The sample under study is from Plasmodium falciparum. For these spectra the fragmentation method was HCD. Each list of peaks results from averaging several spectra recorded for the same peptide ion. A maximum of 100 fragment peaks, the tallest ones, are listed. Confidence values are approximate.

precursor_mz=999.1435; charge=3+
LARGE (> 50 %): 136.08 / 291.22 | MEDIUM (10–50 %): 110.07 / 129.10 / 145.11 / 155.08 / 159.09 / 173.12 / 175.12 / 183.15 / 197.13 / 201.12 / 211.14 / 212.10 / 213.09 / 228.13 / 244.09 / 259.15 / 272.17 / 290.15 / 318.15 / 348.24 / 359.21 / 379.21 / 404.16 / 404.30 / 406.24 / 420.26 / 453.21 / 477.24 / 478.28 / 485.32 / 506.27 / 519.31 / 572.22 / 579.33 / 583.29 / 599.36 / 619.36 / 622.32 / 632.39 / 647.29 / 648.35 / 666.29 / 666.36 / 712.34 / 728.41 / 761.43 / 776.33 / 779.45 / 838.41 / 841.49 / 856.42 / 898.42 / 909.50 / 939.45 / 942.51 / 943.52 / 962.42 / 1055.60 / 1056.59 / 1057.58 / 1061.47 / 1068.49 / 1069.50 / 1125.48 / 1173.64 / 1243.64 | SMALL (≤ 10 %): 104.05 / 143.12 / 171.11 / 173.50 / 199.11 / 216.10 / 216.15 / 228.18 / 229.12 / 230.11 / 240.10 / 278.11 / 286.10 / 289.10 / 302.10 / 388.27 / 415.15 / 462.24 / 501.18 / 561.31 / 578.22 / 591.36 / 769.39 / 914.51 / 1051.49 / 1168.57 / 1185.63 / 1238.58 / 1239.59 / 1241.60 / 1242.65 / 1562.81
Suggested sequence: [+144.1021]-NIINELSEQGLNC[+57.0215]QLYWENM[+15.9949]NPR
Confidence: firm, 99%
Alternatives: n/a
Mods: an iTRAQ 4-plex tag on the N-terminus, carbamidomethylation on C13 and oxidation on M20
Molecular formula: C125[13C]3H199N36[15N]O42S2
Monoisotopic mass: 2994.4086 Da
Explained intensity: 28%
Cleavages seen: 13 of 22
Fragment matches:
| m/z | ion |
|---|---|
| 136.08 | immonium Y |
| 728.41 | b5 |
| 841.49 | b6 |
| 145.11 | cleaved tag |
| 485.32 | b3 |
| 1061.47 | y8-CH4SO |
| 898.42 | y7-CH4SO |
| 175.12 | y1 |
| 599.36 | b4 |
| 259.15 | b1 |
| 1125.48 | y8 |
| 776.33 | y6 |
| 962.42 | y7 |
| 272.17 | y2 |
| 159.09 | immonium W |
| 712.34 | y6-CH4SO |
| 647.29 | y5 |
| 583.29 | y5-CH4SO |
| 1243.64 | b10 isotope |
| 1185.63 | b9 |
| 1242.65 | b10 |
| 104.05 | immonium M |